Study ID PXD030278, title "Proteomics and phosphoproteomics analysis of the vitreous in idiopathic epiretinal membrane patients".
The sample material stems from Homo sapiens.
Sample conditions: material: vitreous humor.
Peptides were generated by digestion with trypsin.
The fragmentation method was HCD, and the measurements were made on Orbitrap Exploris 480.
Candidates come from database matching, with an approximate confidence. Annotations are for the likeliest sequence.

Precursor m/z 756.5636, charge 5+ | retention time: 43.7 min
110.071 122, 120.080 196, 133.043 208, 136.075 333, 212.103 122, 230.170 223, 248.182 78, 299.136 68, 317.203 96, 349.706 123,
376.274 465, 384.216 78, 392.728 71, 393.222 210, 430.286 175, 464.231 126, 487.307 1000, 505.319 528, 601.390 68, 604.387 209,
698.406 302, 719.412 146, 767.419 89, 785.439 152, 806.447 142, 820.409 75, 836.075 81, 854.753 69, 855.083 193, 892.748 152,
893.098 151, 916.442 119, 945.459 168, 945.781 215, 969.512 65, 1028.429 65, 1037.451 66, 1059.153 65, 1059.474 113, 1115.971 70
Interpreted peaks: no ion series assigned
Top hit: not identified
Neutral mass: 3777.782 Da